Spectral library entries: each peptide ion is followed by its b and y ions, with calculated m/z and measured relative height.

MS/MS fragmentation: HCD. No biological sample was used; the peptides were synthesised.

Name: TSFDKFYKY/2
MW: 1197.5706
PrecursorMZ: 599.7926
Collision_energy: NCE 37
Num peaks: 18
182.081 62 y1
189.087 94 b2
310.176 100 y2
336.155 4 b3
374.705 3 y5^2
432.219 3 y6^2
451.182 24 b4
473.239 29 y3
505.753 5 y7^2
549.269 4 y8^2
579.277 12 b5
620.308 20 y4
726.346 41 b6
748.403 23 y5
863.430 22 y6
889.409 9 b7
1010.498 12 y7
1097.530 6 y8

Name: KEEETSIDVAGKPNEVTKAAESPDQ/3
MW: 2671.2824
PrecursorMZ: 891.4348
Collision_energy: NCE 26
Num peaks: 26
147.076 25 y1
262.103 8 y2
359.156 100 y3
446.188 33 y4
693.331 17 y13^2
785.889 8 y15^2
817.394 17 b7
821.408 17 y16^2
870.942 17 y17^2
928.455 8 y18^2
932.421 42 b8
946.448 8 y9
978.500 8 b18^2
1014.018 8 b19^2
1028.513 17 y20^2
1031.489 25 b9
1049.537 8 b20^2
1102.526 25 b10
1114.058 33 b21^2
1143.558 17 y22^2
1157.574 50 b22^2
1159.548 17 b11
1208.080 17 y23^2
1272.601 8 y24^2
1287.643 8 b12
1385.654 25 y13

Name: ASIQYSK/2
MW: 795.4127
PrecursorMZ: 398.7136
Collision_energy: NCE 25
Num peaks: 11
147.113 13 y1
159.076 37 b2
234.145 14 y2
272.160 1 b3
319.679 35 y5^2
363.195 9 y6^2
397.208 42 y3
400.219 1 b4
525.267 76 y4
638.351 100 y5
725.383 78 y6

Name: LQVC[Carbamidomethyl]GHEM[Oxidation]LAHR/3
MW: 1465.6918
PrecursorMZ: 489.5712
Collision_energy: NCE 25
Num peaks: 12
175.119 2 y1
242.150 24 b2
312.178 1 y2
341.218 2 b3
383.215 1 y3
455.222 2 y7^2
483.732 7 y8^2
563.748 23 y9^2
613.282 100 y10^2
677.311 13 y11^2
772.377 1 y6
966.457 1 y8

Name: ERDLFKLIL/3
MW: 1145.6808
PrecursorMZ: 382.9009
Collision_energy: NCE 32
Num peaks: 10
132.102 100 y1
286.151 10 b2
401.178 70 b3
451.758 56 b7^2
486.365 10 y4
508.300 14 b8^2
514.262 35 b4
661.330 70 b5
789.425 64 b6
902.509 21 b7

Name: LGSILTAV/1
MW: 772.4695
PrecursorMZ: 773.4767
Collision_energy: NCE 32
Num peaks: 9
171.113 9 b2
189.123 24 y2
258.145 87 b3
290.171 13 y3
371.229 100 b4
403.255 10 y4
484.313 11 b5
585.361 13 b6
656.398 11 b7

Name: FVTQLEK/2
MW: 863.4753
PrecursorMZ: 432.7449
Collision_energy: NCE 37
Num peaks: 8
147.113 66 y1
247.144 26 b2
259.153 6 y4^2
276.155 60 y2
389.239 100 y3
517.298 13 y4
618.346 100 y5
717.414 21 y6

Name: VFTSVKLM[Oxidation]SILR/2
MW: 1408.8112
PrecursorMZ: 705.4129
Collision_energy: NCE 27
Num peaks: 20
175.119 21 y1
247.144 32 b2
288.203 8 y2
348.192 14 b3
401.287 3 y3
435.224 10 b4
438.770 6 y7^2
488.319 16 y4
531.821 22 y9^2
534.292 11 b5
582.344 100 y10^2
635.354 22 y5
655.879 43 y11^2
748.439 47 y6
775.471 13 b7
876.534 57 y7
922.507 4 b8
975.602 18 y8
1062.634 18 y9
1163.682 34 y10

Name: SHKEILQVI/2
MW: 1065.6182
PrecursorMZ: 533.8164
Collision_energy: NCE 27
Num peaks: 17
132.102 19 y1
225.098 29 b2
231.170 56 y2
298.164 1 b5^2
353.193 7 b3
354.706 5 b6^2
359.229 6 y3
418.735 68 b7^2
468.269 100 b8^2
472.313 3 y4
482.236 11 b4
490.300 3 y8^2
595.320 23 b5
708.404 27 b6
836.462 73 b7
842.535 14 y7
935.531 16 b8

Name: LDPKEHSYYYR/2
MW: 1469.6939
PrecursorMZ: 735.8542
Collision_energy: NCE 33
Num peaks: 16
175.119 4 y1
229.118 1 b2
338.182 2 y2
444.704 3 y6^2
501.246 2 y3
509.225 2 y7^2
573.272 11 y8^2
583.309 2 b5
621.799 100 y9^2
664.309 4 y4
679.312 2 y10^2
751.341 12 y5
888.400 19 y6
1017.442 21 y7
1145.537 4 y8
1242.590 3 y9

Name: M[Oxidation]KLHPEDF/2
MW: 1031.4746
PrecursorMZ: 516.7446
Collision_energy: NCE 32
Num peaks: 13
166.086 47 y1
276.138 18 b2
281.113 34 y2
376.692 21 b6^2
389.222 25 b3
434.205 43 b7^2
443.227 6 y7^2
507.209 100 y4
526.281 79 b4
644.267 13 y5
757.352 14 y6
867.403 11 b7
885.446 7 y7

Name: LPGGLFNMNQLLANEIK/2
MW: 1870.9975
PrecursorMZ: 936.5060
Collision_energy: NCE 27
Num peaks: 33
147.113 15 y1
211.144 9 b2
260.197 24 y2
268.166 5 b3
325.187 28 b4
389.239 9 y3
438.271 22 b5
503.282 24 y4
574.320 40 y5
585.340 15 b6
687.404 26 y6
699.382 8 b7
717.874 2 y12^2
800.488 12 y7
802.927 1 y14^2
830.423 9 b8
831.438 8 y15^2
879.964 100 y16^2
944.466 5 b9
1042.589 22 y9
1072.524 11 b10
1173.630 17 y10
1185.609 15 b11
1287.673 29 y11
1298.693 10 b12
1369.730 6 b13
1434.741 28 y12
1483.773 2 b14
1547.825 3 y13
1604.846 3 y14
1612.815 5 b15
1661.868 14 y15
1725.899 3 b16

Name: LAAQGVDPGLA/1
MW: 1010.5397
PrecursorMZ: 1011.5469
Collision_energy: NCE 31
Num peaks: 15
185.128 25 b2
203.139 6 y2
256.166 15 b3
260.160 5 y3
357.213 100 y4
384.224 27 b4
441.246 19 b5
472.240 30 y5
540.314 18 b6
628.330 3 y7
655.341 45 b7
756.389 6 y8
809.415 13 b9
827.426 4 y9
922.499 12 b10

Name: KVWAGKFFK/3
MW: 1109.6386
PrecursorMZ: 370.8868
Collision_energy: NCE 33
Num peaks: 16
147.113 76 y1
221.128 6 y3^2
228.171 9 b2
294.181 79 y2
313.687 6 y5^2
349.205 6 y6^2
441.250 71 y3
442.245 32 y7^2
485.287 6 b4
491.779 3 y8^2
542.309 9 b5
569.345 12 y4
626.366 44 y5
670.404 3 b6
697.403 100 y6
883.482 24 y7